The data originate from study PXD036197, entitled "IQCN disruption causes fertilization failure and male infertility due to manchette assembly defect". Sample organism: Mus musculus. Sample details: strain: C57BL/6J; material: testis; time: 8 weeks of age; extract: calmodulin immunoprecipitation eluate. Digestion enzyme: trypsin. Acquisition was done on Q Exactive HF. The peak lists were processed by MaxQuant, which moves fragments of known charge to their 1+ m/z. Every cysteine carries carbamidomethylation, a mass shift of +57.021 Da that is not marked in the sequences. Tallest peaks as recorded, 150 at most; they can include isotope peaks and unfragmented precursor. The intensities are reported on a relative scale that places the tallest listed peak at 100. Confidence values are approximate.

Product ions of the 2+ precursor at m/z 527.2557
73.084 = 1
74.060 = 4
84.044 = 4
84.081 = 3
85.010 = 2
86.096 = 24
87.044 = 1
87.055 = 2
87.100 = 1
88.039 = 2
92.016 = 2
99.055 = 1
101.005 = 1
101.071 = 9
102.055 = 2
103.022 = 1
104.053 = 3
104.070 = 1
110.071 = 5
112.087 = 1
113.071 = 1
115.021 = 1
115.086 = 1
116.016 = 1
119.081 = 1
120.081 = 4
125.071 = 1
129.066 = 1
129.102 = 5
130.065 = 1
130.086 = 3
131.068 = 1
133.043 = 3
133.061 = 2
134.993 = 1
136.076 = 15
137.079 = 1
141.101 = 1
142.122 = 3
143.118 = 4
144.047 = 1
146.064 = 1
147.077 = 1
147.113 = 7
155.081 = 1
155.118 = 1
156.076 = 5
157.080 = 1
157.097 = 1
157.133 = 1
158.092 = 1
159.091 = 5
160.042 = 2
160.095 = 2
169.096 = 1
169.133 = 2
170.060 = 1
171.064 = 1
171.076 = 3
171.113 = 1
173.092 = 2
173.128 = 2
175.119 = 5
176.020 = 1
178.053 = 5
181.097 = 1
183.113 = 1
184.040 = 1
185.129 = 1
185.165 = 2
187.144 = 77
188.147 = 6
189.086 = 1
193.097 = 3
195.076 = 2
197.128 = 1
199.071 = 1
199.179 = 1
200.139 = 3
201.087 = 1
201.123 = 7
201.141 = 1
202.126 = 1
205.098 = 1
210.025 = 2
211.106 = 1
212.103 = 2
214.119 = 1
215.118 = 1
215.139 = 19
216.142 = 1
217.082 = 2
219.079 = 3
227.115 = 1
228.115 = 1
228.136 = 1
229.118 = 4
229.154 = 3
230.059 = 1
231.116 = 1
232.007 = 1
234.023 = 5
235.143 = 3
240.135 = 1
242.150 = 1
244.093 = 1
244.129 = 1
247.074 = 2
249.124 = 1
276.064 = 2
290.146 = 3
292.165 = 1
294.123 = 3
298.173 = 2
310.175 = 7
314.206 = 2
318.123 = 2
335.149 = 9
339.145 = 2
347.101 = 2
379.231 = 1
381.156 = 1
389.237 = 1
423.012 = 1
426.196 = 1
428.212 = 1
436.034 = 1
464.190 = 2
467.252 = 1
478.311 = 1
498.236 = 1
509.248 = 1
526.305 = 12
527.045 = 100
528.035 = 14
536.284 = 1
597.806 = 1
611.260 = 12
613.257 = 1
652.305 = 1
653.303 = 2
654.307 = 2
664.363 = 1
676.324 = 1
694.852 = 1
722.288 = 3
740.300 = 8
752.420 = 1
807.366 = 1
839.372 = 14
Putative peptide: TIVEFECR
Est. probability: 0.99
Alternative assignments: n/a
Modified residues: only the fixed ones
Precursor error: +0.7 ppm
Bond coverage: 6 of 7
Protein's organism: Mus musculus
Stretches of unproven order: T1-I2
Peak labels:
74.060	a1
84.044	E-H2O immonium
86.096	L/I immonium
87.100	L/I immonium isotope
102.055	E immonium
112.087	R-NH3 immonium
120.081	F immonium
133.043	C(cam) immonium
158.092	y1-NH3
175.119	y1
187.144	a2
188.147	a2 isotope
197.128	b2-H2O
201.123	internal-VE-CO
202.126	internal-VE-CO isotope
211.106	internal-VE-H2O
215.139	b2
216.142	b2 isotope
229.118	internal-VE
314.206	b3
318.123	y2-NH3
335.149	y2
464.190	y3
611.260	y4
722.288	y5-H2O
740.300	y5
839.372	y6